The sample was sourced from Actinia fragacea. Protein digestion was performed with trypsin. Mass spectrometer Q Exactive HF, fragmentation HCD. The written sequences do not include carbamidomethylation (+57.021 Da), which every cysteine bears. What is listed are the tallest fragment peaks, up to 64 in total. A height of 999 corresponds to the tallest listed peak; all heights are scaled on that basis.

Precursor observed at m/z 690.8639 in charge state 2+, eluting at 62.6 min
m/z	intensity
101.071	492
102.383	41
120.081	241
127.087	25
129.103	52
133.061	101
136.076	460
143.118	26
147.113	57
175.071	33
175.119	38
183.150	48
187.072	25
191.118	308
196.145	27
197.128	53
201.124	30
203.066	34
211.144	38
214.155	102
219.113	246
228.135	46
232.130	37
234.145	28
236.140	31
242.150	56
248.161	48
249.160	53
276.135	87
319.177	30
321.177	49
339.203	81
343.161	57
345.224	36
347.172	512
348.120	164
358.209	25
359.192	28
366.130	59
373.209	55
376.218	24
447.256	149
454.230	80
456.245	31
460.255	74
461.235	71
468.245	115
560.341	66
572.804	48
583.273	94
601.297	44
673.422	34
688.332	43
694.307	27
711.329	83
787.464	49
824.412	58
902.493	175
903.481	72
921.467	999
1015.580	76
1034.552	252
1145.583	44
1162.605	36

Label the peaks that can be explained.
147.11 (y1), 248.16 (y2), 376.22 (y3), 447.26 (y4), 560.34 (y5), 673.42 (y6), 787.46 (y7), 902.49 (y8), 1015.58 (y9), 203.07 (b2), 366.13 (b3), 129.10 (y1-H2O), 358.21 (y3-H2O), 359.19 (y3-NH3), 348.12 (b3-H2O), 175.07 (a2), 343.16 (int IDN), 456.25 (int IDNL), 101.07 (imm(Q)), 136.08 (imm(Y))

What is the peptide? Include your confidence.
* DSYIDNLIAQTK - 0.90